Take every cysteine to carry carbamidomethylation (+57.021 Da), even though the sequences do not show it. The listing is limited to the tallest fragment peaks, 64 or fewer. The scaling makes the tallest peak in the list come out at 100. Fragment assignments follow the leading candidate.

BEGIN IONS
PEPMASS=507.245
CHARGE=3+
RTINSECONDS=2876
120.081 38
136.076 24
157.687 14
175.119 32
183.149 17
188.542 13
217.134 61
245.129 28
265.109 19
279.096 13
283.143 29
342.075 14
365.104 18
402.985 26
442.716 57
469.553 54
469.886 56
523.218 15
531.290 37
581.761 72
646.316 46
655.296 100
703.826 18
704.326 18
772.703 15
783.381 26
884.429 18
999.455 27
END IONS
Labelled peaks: imm. F at 120.08, imm. Y at 136.08, y(1) at 175.12, a(2) at 183.15, internal PF-CO at 217.13, internal PF at 245.13, internal YD at 279.10, y(7)²⁺ at 442.72, y(11)³⁺ at 469.55, y(11)³⁺ 13C at 469.89, internal PFYD at 523.22, y(4) at 531.29, y(9)²⁺ at 581.76, y(5) at 646.32, y(10)²⁺ at 655.30, y(11)²⁺ at 703.83, y(11)²⁺ 13C at 704.33, y(6) at 783.38, y(7) at 884.43, y(8) at 999.46
Possible peptides:
1. LPFYDTHDLQDR (prob. 99%)
Modified residues: none
Molecular formula: C68H98N18O22
Calculated mass: 1518.7103 Da
Intensity explained: 84%
Protein: DNA, SC010 (AO090010000552, Q2TWH7)
Position in protein: 49-60
Organism: Aspergillus oryzae

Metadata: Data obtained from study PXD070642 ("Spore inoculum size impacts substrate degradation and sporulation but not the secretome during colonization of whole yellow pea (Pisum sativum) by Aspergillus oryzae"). The study's record names Lathyrus oleraceus and Aspergillus oryzae RIB40. Recorded for this sample: material: aqueous extract of colonized pea; time: 7 days; medium: whole yellow pea (solid-state fermentation). Proteolysis: trypsin. Measured on Orbitrap Exploris 480.